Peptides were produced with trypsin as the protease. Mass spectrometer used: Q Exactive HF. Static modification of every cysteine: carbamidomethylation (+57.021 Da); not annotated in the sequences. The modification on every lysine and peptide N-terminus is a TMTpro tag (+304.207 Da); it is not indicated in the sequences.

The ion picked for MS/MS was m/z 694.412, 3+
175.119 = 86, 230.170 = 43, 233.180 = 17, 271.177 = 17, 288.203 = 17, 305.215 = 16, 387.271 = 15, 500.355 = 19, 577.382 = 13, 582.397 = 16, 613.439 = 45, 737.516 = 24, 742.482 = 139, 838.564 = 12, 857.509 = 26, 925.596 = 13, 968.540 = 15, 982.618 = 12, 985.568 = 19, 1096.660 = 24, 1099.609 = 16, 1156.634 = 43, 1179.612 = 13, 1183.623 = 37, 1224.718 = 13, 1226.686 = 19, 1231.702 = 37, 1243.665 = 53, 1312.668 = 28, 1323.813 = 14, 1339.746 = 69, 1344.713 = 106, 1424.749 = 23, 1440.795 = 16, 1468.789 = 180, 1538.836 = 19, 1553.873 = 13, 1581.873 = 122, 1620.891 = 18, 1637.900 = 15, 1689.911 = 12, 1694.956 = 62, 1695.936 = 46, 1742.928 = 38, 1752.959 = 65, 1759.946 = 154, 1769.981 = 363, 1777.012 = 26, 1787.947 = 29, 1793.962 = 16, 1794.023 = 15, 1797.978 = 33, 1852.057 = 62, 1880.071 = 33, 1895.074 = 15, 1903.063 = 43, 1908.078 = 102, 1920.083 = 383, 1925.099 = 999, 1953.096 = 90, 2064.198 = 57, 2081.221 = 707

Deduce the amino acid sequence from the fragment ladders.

For precursor m/z 694.412 and charge 3+: neutral mass 2080.214 Da.

y series, C-terminal residue first, counted from water plus a proton (19.018):
y1 175.119: +156.101 = R
y2 288.203: +113.084 = L/I
y3 387.271: +99.068 = V
y4 500.355: +113.084 = L/I
y5 613.439: +113.084 = L/I
y6 742.482: +129.043 = E
y7 857.509: +115.027 = D
y8 985.568: +128.059 = Q
y9 1099.609: +114.041 = N
y10 1156.634: +57.025 = G
y11 1243.665: +87.031 = S
y12 1344.713: +101.048 = T
Whole peptide (MH+) minus the last y ion: 736.51 = K(+304.21) with the terminal +304.21

b series, reading in from the N-terminus, initial value a proton (1.007):
b1 737.516: +736.509 = K(+304.21) with the terminal +304.21
b2 838.564: +101.048 = T
b3 925.596: +87.032 = S
b4 982.618: +57.022 = G
b5 1096.660: +114.042 = N
b6 1224.718: +128.058 = Q
b7 1339.746: +115.028 = D
b8 1468.789: +129.043 = E
b9 1581.873: +113.084 = L/I
b10 1694.956: +113.083 = L/I
b11 1794.023: +99.067 = V
From the final b ion to the full peptide (MH+, water subtracted): 269.19 = tentatively L/I + R, order unknown

KTSGNQDEILVIR is the matched peptide, and its calculated mass is 2080.214 Da. The masses do not tell L from I, so that choice is not read from the ladders.

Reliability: almost certain, 99%
Explained peaks: 2081.221 is prec, 1468.789 is b8, 742.482 is y6, 1581.873 is b9, 1344.713 is y12, 175.119 is y1, 1339.746 is b7, 1694.956 is b10, 1243.665 is y11, 613.439 is y5, 1156.634 is y10, 1777.012 is b11-NH3, 857.509 is y7, 1096.660 is b5, 737.516 is b1, 500.355 is y4, 985.568 is y8, 288.203 is y2, 271.177 is y2-NH3, 1440.795 is a8, 305.215 is intact tag, 1099.609 is y9, 968.540 is y8-NH3, 387.271 is y3, 1794.023 is b11, 1224.718 is b6, 1553.873 is a9, 925.596 is b3, 838.564 is b2, 982.618 is b4